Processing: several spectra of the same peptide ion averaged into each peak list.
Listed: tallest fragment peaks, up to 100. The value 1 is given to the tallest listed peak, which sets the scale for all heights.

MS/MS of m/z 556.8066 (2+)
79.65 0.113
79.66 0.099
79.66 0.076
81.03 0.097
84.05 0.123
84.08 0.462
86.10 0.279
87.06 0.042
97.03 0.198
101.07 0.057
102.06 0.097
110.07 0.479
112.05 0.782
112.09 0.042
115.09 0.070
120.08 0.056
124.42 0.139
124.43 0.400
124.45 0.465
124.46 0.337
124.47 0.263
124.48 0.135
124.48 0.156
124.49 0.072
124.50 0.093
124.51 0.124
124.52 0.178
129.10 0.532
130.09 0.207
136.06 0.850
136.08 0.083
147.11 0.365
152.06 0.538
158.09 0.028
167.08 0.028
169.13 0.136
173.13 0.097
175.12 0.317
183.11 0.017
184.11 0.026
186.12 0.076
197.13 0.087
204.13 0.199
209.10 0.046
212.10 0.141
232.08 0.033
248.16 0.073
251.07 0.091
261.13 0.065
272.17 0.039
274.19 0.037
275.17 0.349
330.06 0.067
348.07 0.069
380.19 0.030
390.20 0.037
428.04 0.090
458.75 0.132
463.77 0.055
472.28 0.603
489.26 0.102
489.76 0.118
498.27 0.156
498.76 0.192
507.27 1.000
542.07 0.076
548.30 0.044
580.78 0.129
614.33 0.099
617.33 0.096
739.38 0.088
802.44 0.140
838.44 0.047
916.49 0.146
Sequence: VPNGKNLDAGK
Probability correct: 99%
Elemental formula: C47H81N15O16 | Calculated mass: 1111.5986 Da | Share of listed intensity explained: 35% | Source protein: Dihydrolipoyl dehydrogenase (lpdA, P0A9P0) | Species: Escherichia coli | Stretches of unproven order: G4-K5, N6-L7
Peak labels: 147.11 (y(1)) | 204.13 (y(2)) | 275.17 (y(3)) | 390.20 (y(4)) | 617.33 (y(6)) | 802.44 (y(8)) | 916.49 (y(9)) | 458.75 (y(9)++) | 507.27 (y(10)++) | 197.13 (b(2)) | 838.44 (b(8)) | 129.10 (y(1)-H2O) | 130.09 (y(1)-NH3) | 186.12 (y(2)-H2O) | 498.27 (y(10)-H2O++) | 498.76 (y(10)-NH3++) | 169.13 (a(2)) | 548.30 (parent-NH3++) | 84.08 (imm. K-NH3) | 86.10 (imm. L/I) | 87.06 (imm. N)

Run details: Biological source: Escherichia coli. The peptide ions were fragmented by HCD.